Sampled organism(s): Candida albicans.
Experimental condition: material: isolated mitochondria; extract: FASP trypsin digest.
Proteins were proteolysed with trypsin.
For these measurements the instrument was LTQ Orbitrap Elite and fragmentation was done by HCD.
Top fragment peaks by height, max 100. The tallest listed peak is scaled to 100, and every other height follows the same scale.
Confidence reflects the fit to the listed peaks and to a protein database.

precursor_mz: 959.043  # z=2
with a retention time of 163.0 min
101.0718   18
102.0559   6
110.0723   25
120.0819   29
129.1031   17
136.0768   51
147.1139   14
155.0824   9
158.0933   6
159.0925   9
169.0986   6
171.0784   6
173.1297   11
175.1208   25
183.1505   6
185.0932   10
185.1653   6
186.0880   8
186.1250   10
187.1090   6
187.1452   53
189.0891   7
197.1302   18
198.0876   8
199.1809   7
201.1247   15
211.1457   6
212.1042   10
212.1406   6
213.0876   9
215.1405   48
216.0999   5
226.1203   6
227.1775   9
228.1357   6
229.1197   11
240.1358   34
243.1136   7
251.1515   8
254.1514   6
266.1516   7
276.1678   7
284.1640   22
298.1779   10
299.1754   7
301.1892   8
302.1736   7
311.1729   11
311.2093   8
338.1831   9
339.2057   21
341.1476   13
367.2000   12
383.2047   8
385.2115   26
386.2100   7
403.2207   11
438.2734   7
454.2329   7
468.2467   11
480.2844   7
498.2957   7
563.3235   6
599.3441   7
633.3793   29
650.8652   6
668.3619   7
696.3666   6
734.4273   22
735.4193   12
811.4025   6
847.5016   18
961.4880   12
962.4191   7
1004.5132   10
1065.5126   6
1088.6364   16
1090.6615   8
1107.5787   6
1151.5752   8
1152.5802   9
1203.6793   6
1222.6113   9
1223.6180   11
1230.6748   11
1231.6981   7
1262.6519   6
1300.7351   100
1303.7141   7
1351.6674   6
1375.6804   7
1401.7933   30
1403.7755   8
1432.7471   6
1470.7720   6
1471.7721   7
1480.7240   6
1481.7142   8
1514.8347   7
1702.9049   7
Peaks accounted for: [(101.07, "imm. Q"), (120.08, "imm. F"), (158.09, "y1-NH3"), (171.08, "internal ST-H2O"), (173.13, "internal LS-CO"), (175.12, "y1"), (185.09, "internal PD-CO"), (187.15, "a2"), (189.09, "internal ST"), (197.13, "b2-H2O"), (199.18, "internal LL-CO"), (201.12, "internal LS"), (213.09, "internal PD"), (215.14, "b2"), (227.18, "internal LL"), (276.17, "y2"), (284.16, "b3-H2O"), (302.17, "b3"), (341.15, "internal PDQ"), (385.21, "b4-H2O"), (403.22, "b4"), (454.23, "internal PDQL"), (498.30, "b5-H2O"), (599.34, "b6-H2O"), (633.38, "y5"), (650.87, "y11(2+)"), (668.36, "internal PDQLLT"), (734.43, "y6"), (847.50, "y7"), (1088.64, "y9"), (1203.68, "y10"), (1300.74, "y11"), (1401.79, "y12"), (1514.83, "y13"), (1702.90, "y15")]
What it could be: {"TLSTLTPDQLLTPFLTR": "99%"}
Chemical formula: C87H145N21O27
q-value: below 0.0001
Protein match: GTPase activating protein BUD2 (BUD2, Q5A506)
Taxon: Candida albicans
Neutral mass: 1916.071 Da